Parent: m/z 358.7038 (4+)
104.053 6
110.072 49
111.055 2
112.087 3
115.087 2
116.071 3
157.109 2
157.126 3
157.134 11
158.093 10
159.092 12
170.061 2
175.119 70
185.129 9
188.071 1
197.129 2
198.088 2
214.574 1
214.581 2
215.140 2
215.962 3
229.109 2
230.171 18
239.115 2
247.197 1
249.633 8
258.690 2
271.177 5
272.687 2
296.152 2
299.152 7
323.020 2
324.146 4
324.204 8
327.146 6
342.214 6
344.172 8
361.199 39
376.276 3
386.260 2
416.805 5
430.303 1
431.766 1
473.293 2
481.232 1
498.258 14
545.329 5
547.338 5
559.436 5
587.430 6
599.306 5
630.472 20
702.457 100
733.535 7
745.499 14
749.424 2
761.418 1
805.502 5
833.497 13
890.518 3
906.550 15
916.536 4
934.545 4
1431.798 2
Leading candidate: [TMT6plex]-K[TMT6plex]DMTHWR - 0.99
Modified residues: a TMT 6/10/11-plex tag on the N-terminus and a TMT 6/10/11-plex tag on K1 | Formula: C58[13C]8H104N16[15N]2O15S | Cleavages seen: 6 of 6 | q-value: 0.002 | Observed mass: 1430.786 Da | Residues the ladder does not order: none
Identified fragments:
104.053 6 imm M
110.072 49 imm H
111.055 2 ?
112.087 3 imm R-NH3
115.087 2 ?
116.071 3 ?
157.109 2 y(1)-H2O+
157.126 3 ?
157.134 11 ?
158.093 10 y(1)-NH3+
159.092 12 imm W
170.061 2 ?
175.119 70 y(1)+
185.129 9 ?
188.071 1 ?
197.129 2 ?
198.088 2 ?
214.574 1 ?
214.581 2 ?
215.140 2 ?
215.962 3 ?
229.109 2 ?
230.171 18 whole tag
239.115 2 int. TH
247.197 1 ?
249.633 8 y(3)++
258.690 2 ?
271.177 5 ?
272.687 2 ?
296.152 2 int. HW-CO
299.152 7 ?
323.020 2 ?
324.146 4 int. HW
324.204 8 ?
327.146 6 ?
342.214 6 ?
344.172 8 y(2)-NH3+
361.199 39 y(2)+
376.276 3 ?
386.260 2 ?
416.805 5 ?
430.303 1 ?
431.766 1 ?
473.293 2 ?
481.232 1 y(3)-NH3+
498.258 14 y(3)+
545.329 5 ?
547.338 5 ?
559.436 5 a(1)+
587.430 6 b(1)+
599.306 5 y(4)+
630.472 20 ?
702.457 100 b(2)+
733.535 7 ?
745.499 14 ?
749.424 2 ?
761.418 1 ?
805.502 5 a(3)+
833.497 13 b(3)+
890.518 3 ?
906.550 15 a(4)+
916.536 4 b(4)-H2O+
934.545 4 b(4)+
1431.798 2 p+

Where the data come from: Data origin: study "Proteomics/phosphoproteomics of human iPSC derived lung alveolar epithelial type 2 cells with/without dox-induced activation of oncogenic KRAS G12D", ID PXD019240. Sample: Homo sapiens. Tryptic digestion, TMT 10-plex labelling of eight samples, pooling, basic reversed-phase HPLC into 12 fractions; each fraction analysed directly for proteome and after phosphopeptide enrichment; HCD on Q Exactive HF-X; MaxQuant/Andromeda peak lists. The sample was digested using trypsin. Spectrometer: Q Exactive HF-X. Where isotope peaks gave a fragment's charge, it was converted to its singly charged m/z.